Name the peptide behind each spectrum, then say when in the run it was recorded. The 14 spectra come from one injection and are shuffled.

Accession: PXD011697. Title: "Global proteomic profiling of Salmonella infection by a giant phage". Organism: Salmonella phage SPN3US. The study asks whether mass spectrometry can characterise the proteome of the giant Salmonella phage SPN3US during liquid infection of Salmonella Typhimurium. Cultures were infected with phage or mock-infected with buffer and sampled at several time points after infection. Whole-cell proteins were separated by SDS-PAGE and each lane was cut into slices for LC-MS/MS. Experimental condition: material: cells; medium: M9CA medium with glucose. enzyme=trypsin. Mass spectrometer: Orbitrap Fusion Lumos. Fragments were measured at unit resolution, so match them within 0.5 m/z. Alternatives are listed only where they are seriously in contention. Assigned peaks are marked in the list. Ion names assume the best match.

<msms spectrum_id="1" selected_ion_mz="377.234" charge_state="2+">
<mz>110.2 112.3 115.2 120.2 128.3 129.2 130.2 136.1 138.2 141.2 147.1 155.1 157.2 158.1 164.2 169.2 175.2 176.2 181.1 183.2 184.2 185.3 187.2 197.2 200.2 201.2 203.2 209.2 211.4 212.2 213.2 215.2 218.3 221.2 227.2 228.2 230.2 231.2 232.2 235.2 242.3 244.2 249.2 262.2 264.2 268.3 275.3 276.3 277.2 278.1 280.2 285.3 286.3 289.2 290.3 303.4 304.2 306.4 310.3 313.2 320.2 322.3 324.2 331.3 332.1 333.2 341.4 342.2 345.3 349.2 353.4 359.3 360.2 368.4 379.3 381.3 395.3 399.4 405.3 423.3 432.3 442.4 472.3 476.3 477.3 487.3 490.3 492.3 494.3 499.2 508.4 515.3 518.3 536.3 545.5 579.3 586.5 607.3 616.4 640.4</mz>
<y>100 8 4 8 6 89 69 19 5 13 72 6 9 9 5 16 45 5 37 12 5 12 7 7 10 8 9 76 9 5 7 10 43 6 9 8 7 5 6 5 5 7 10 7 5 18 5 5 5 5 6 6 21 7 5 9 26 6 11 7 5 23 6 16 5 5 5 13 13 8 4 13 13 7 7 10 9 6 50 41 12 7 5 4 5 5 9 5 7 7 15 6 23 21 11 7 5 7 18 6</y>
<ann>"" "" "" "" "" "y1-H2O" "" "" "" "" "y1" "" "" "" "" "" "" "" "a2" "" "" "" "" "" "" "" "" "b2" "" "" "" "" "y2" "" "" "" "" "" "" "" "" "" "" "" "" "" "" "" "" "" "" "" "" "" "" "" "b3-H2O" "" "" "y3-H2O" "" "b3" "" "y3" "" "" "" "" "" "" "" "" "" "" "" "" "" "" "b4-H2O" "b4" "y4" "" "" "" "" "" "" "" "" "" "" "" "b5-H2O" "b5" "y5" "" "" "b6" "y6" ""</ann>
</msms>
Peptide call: HALTLAK (99%)
Recorded at 34.3 min

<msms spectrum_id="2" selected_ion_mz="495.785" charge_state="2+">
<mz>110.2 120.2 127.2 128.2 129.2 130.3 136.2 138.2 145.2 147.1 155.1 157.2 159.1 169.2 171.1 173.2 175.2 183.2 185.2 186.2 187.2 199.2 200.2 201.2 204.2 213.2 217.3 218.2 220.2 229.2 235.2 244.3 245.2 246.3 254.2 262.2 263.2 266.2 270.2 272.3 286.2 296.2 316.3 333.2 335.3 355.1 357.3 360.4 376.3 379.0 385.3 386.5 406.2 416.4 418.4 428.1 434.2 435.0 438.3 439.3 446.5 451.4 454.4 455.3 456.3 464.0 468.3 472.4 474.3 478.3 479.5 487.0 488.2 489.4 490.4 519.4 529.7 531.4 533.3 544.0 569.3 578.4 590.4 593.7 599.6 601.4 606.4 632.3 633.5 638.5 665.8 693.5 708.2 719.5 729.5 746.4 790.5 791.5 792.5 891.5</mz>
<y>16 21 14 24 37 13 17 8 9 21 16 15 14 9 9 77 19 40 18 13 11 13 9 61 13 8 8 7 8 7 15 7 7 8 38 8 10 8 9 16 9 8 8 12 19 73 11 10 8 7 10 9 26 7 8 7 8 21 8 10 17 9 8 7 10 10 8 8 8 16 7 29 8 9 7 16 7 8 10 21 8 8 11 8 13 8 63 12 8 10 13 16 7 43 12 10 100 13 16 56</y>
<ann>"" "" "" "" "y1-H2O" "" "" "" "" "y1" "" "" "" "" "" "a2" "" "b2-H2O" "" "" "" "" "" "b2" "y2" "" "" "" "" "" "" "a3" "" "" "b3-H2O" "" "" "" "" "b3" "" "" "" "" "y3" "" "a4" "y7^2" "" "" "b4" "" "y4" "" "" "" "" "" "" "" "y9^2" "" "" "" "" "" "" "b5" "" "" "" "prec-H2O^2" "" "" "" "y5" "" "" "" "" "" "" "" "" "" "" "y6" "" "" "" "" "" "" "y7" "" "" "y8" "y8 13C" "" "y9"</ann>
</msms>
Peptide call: VTALSIAMGK (99%)
Recorded at 55.3 min

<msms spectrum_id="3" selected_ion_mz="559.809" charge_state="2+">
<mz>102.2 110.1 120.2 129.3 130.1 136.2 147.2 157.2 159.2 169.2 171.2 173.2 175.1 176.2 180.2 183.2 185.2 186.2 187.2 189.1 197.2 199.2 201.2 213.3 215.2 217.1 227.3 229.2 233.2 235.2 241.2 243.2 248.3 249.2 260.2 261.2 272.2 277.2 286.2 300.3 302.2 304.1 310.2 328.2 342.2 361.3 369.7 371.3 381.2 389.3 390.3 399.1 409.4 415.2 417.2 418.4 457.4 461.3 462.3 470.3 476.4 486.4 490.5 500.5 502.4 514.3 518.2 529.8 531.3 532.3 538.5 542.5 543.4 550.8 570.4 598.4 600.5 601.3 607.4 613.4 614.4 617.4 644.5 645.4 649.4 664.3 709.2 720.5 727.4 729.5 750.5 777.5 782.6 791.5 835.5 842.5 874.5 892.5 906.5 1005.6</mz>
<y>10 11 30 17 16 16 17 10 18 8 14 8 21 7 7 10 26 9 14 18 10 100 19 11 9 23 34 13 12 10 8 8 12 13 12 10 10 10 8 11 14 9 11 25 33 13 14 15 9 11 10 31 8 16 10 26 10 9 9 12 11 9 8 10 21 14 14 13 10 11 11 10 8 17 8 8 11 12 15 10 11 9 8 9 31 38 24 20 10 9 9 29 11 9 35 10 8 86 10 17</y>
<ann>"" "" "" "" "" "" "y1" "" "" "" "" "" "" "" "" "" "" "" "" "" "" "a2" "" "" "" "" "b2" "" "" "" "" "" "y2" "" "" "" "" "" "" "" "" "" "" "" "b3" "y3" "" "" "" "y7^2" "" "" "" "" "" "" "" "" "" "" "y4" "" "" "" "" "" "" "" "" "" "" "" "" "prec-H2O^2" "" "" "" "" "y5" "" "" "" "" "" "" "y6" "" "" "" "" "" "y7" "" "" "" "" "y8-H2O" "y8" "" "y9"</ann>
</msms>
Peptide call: LLDLGMDLTK (99%)
Recorded at 74.4 min

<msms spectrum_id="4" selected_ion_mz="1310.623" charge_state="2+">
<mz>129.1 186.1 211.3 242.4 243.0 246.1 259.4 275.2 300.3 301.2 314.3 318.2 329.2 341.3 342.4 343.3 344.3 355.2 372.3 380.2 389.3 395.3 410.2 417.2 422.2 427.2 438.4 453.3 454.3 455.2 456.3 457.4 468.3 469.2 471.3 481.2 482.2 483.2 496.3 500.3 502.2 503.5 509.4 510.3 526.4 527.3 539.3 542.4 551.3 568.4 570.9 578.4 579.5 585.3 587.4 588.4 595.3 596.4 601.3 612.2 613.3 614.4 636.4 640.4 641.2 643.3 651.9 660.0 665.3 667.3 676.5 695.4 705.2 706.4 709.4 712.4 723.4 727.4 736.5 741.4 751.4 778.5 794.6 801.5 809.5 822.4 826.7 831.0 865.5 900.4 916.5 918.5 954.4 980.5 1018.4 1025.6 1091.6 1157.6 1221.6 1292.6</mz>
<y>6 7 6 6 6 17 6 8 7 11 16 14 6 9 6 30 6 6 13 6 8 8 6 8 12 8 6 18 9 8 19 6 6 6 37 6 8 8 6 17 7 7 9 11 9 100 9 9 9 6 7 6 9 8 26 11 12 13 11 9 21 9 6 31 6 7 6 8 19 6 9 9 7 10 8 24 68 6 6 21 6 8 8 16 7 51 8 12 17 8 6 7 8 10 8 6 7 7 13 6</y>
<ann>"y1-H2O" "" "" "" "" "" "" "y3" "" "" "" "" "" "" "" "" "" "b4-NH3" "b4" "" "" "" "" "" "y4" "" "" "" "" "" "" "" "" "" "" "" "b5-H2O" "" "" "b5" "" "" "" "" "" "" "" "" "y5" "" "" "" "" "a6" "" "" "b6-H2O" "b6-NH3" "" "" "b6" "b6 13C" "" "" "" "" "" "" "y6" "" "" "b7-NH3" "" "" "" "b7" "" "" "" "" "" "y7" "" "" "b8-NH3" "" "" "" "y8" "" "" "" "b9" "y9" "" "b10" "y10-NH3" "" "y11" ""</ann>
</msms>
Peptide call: ADGQQLVNQAM(ox)GGILQDSINEM(ox)GAK (99%)
Recorded at 69.9 min

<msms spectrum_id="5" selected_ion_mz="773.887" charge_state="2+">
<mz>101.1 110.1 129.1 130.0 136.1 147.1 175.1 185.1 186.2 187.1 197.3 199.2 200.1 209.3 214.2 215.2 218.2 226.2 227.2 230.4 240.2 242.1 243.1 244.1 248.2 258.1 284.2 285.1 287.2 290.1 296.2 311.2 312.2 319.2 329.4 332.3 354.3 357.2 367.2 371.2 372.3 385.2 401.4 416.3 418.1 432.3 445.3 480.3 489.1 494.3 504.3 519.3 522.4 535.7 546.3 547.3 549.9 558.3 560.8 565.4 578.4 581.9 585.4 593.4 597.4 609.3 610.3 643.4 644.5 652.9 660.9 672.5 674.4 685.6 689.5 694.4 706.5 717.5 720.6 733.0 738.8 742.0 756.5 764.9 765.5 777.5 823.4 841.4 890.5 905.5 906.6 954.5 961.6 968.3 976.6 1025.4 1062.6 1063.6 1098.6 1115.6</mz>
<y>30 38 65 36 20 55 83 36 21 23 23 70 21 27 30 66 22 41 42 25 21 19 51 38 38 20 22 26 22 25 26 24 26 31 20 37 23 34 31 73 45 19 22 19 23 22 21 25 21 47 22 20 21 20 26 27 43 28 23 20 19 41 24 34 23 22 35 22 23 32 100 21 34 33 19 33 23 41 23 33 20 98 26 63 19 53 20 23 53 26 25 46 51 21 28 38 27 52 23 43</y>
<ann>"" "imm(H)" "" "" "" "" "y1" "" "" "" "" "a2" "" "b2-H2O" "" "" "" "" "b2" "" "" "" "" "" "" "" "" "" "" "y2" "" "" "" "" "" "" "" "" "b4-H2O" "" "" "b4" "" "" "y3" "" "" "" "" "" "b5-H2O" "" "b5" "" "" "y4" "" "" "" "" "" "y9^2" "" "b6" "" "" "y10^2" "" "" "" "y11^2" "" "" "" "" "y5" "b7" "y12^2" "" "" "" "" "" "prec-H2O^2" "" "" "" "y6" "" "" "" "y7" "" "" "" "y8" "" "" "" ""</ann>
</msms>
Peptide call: ILTGHALM(ox)FEQDR (99%)
Recorded at 53.2 min

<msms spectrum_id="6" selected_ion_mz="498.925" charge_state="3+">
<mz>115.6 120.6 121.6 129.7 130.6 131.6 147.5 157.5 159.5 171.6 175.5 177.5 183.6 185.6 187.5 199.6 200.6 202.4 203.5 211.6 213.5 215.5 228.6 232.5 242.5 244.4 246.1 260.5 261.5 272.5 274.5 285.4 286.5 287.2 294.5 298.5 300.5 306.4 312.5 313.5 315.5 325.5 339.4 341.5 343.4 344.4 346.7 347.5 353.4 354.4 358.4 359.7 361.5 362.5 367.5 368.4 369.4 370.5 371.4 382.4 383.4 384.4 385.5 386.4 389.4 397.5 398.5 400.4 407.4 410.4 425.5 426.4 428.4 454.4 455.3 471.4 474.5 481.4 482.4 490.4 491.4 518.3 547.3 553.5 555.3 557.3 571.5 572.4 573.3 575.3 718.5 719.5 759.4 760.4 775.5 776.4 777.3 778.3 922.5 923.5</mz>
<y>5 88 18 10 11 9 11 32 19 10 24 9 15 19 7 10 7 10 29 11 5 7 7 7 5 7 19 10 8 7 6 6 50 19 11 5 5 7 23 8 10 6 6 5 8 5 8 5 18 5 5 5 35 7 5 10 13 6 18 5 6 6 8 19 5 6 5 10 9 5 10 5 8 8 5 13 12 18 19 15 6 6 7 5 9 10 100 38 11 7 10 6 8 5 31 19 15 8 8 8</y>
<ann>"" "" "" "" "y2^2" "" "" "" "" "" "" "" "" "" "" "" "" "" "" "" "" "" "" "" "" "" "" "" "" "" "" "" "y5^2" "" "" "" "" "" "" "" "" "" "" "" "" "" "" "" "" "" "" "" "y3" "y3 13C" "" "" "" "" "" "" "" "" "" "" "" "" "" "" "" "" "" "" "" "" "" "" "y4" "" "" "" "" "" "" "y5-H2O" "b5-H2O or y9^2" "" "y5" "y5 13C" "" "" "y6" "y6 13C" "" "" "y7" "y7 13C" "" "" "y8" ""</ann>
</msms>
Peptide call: SDPSWFGFPITLK (99%)
Recorded at 96.5 min

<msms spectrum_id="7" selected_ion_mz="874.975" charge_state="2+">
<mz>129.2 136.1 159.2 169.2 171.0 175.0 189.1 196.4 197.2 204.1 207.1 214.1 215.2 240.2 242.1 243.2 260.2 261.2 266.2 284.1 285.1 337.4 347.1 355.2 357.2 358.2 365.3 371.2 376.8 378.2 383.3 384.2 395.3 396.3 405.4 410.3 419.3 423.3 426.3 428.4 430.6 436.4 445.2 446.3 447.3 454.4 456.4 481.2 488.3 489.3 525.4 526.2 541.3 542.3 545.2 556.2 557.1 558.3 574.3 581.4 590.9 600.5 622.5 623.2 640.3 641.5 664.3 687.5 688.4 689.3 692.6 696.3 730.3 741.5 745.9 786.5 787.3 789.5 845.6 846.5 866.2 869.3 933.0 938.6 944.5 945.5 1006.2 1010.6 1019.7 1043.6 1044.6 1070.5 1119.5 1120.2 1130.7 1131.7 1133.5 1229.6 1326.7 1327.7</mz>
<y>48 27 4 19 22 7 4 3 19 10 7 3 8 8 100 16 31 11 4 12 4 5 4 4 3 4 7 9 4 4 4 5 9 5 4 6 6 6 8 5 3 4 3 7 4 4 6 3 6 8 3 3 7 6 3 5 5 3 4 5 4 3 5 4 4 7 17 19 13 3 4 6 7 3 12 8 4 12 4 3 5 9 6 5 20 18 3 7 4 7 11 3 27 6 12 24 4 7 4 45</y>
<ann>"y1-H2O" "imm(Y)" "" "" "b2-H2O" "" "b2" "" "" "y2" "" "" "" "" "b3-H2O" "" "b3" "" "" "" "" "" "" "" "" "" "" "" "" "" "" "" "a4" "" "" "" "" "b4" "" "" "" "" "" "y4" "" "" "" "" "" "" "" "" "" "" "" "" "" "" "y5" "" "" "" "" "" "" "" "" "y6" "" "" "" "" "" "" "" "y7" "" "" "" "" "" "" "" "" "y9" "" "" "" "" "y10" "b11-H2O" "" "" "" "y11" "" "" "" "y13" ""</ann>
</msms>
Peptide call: STAYPVSVASVIQELGK (99%)
Recorded at 92.6 min

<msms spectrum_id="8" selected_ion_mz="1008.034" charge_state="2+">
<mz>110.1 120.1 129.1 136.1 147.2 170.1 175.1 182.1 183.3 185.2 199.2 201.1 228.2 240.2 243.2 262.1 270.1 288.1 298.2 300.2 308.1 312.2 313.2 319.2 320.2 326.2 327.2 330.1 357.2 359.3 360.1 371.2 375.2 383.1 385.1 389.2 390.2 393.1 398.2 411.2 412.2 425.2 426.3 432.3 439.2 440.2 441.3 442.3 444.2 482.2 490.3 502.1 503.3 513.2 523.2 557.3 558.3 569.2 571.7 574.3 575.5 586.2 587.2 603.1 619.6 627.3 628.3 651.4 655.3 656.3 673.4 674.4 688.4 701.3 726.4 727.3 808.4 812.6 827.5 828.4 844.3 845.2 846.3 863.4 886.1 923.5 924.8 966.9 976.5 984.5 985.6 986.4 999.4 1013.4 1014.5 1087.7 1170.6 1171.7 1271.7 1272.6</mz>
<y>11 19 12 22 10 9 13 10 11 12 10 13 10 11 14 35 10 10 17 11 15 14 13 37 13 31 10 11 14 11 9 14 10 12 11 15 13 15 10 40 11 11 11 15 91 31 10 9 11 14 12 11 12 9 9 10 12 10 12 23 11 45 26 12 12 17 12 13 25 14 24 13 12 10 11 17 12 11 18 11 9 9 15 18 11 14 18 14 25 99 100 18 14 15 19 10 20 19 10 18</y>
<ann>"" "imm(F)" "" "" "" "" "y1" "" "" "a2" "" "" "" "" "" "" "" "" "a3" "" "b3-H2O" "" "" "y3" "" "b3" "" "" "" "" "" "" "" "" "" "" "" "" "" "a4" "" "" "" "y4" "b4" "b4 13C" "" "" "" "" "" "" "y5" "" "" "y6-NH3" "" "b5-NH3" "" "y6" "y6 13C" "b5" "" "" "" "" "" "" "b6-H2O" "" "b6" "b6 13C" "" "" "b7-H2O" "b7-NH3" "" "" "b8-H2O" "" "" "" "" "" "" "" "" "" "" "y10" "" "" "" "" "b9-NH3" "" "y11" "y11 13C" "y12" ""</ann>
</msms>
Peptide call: (pyro)-QTLLFSATWPEAIAAISGR (99%)
Recorded at 122.3 min

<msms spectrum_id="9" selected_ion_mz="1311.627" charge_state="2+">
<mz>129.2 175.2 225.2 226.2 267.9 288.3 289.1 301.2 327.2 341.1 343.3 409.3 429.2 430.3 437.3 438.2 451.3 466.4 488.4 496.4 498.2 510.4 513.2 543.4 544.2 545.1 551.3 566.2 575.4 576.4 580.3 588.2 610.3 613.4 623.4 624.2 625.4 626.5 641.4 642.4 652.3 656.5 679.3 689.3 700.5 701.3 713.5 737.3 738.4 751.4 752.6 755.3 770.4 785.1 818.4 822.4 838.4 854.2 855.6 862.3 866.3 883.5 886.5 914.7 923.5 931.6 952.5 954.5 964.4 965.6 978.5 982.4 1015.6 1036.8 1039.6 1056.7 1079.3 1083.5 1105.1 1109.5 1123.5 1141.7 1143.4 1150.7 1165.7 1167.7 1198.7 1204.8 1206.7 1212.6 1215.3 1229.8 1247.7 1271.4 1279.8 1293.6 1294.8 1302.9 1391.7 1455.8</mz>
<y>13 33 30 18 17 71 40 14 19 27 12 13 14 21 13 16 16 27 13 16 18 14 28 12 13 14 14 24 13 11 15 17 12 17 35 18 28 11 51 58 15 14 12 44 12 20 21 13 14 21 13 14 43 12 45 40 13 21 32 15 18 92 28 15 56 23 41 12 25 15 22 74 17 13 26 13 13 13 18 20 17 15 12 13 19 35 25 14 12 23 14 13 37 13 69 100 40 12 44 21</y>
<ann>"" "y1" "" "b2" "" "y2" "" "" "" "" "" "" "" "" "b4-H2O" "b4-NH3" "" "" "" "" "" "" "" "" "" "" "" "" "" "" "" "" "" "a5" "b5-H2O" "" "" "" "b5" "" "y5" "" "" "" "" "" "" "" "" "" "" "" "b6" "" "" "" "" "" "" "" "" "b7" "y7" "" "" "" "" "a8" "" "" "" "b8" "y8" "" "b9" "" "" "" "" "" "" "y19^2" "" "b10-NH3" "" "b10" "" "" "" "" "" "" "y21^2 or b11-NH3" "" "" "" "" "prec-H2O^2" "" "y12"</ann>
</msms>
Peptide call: KPDNWEIVGKPQSQEAYGC(cam)M(ox)LR (99%)
Recorded at 54.9 min

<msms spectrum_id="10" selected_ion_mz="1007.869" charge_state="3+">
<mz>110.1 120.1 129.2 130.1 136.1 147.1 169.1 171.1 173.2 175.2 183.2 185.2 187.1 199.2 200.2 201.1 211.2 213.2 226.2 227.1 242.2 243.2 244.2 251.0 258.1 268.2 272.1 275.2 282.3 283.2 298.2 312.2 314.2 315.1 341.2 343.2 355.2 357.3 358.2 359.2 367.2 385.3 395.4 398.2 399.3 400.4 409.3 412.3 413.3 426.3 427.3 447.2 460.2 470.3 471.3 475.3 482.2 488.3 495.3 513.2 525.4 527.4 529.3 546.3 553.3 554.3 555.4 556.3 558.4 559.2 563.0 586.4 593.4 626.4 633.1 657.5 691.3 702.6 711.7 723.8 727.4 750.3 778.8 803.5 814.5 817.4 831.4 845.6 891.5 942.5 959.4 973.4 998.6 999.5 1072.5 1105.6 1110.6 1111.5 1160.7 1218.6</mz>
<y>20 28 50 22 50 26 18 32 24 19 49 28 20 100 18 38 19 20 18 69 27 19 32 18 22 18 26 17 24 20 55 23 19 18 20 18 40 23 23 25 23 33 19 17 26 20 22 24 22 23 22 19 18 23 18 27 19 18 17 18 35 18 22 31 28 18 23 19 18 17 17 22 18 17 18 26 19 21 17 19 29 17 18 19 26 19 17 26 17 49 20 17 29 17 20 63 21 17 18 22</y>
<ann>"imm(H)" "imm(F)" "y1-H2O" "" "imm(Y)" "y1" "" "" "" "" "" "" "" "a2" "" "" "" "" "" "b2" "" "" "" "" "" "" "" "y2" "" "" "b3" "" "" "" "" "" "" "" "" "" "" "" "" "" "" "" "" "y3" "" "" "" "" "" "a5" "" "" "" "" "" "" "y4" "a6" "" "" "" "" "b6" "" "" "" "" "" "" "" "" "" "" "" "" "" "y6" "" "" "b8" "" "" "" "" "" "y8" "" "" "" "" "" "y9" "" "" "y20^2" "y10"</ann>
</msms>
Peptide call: LLAEAGFTADKPLTFDLLYNTSDLHKK (99%)
Recorded at 87.2 min

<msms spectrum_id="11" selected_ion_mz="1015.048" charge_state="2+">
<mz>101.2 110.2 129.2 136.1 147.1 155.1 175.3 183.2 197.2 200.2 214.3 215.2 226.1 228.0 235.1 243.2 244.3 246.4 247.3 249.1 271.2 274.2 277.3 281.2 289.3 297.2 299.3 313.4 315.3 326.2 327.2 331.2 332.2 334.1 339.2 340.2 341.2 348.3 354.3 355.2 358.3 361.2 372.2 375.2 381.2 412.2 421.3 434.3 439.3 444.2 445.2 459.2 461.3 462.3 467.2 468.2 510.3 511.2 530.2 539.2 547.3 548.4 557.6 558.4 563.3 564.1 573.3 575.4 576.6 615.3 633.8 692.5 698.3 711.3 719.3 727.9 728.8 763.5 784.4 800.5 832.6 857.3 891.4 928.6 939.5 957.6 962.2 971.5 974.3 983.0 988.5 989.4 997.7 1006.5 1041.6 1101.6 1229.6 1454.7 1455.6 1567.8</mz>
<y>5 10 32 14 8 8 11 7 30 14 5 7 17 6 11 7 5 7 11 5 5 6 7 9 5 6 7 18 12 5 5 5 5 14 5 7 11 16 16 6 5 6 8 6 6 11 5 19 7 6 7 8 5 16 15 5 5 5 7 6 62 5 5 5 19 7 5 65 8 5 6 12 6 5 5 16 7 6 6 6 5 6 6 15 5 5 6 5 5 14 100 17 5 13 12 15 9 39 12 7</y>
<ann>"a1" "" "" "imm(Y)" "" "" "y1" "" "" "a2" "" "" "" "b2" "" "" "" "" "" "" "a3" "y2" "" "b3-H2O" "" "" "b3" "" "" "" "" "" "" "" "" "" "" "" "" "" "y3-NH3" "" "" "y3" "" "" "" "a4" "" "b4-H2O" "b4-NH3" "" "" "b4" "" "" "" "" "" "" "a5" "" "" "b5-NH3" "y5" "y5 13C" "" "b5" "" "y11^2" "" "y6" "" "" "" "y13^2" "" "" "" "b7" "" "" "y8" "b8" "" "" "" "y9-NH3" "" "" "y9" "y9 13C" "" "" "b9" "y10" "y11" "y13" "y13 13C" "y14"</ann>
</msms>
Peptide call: KVAYLPQQLPQAEGMTVR (99%)
Recorded at 63.3 min

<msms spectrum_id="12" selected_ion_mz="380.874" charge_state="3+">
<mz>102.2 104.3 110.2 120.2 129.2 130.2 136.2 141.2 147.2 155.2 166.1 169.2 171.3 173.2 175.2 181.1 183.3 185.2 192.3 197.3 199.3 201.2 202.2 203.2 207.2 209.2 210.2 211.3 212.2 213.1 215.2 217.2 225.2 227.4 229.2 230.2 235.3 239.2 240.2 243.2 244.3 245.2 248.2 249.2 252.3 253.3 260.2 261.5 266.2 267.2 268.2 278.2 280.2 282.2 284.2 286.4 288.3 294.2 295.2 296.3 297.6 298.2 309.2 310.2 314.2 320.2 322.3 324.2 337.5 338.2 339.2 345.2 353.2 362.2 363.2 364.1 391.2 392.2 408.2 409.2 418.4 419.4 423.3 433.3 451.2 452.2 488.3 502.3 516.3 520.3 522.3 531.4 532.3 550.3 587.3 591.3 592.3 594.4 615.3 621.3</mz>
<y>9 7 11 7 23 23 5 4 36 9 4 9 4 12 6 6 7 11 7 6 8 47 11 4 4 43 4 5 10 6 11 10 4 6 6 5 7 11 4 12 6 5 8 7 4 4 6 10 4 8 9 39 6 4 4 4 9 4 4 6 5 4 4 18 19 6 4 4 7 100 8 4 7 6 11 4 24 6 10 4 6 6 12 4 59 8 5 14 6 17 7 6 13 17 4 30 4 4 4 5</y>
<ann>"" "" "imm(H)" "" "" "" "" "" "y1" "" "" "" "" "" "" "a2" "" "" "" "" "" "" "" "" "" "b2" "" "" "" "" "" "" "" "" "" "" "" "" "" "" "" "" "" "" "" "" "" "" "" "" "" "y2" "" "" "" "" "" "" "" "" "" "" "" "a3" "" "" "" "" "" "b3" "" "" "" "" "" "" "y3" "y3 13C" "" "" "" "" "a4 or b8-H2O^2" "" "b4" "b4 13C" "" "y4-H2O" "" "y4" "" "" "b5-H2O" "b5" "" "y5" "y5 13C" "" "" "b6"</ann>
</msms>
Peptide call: AHELVAELMK (99%)
Recorded at 54.0 min

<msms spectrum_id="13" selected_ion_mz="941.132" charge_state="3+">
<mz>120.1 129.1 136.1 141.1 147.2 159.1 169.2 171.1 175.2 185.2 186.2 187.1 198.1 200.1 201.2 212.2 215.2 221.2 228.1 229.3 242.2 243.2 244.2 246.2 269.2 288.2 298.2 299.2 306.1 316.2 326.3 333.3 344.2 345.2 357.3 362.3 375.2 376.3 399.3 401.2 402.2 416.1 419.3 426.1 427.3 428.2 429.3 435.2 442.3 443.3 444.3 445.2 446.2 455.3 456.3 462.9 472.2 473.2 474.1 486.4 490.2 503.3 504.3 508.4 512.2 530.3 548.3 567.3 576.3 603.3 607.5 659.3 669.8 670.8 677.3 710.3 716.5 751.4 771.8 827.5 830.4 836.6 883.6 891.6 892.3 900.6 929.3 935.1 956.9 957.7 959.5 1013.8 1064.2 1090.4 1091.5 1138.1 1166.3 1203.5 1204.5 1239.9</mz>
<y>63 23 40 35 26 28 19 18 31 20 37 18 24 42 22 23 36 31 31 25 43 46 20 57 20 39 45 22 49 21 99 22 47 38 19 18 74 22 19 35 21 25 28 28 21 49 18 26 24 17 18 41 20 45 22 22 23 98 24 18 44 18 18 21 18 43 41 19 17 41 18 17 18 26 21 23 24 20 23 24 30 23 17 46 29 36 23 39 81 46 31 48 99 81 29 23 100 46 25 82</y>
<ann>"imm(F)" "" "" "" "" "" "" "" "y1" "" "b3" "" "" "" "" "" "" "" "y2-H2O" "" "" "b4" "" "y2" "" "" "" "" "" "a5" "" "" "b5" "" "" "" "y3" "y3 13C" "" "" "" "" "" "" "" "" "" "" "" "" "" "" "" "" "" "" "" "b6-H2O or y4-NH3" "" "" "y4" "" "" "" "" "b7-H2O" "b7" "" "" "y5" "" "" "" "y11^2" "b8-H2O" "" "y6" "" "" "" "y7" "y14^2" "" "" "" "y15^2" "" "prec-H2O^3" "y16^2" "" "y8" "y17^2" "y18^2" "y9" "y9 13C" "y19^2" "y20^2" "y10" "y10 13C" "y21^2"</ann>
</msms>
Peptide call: GGAGTFGFTILQETTHLMENLLDEAR (99%)
Recorded at 145.4 min

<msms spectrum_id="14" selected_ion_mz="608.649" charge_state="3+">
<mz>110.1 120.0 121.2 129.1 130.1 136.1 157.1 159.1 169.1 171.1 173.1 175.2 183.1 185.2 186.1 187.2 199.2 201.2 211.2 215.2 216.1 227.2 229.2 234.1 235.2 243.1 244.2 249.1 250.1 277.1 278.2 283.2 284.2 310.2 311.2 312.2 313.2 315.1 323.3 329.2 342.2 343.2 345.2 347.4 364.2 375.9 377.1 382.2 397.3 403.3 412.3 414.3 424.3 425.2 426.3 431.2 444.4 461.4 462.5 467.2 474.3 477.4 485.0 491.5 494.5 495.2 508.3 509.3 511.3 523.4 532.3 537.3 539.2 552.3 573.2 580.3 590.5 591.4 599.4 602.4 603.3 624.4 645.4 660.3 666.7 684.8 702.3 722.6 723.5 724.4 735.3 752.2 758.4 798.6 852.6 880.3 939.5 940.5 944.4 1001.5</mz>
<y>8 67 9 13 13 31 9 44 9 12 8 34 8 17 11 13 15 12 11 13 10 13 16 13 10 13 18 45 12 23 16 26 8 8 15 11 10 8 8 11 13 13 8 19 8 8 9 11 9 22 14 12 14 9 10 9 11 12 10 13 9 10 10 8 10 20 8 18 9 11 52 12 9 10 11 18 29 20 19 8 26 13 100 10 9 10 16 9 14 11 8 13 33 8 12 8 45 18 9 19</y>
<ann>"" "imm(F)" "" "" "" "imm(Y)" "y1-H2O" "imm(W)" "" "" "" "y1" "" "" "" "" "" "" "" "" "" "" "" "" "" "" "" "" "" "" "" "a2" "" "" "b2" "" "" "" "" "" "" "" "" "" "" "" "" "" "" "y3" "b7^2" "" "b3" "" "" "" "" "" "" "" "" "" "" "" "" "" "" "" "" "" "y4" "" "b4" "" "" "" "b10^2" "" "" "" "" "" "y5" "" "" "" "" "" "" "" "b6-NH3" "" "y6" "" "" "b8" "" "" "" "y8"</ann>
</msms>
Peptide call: YFLDNVAGWILELDR (99%)
Recorded at 124.2 min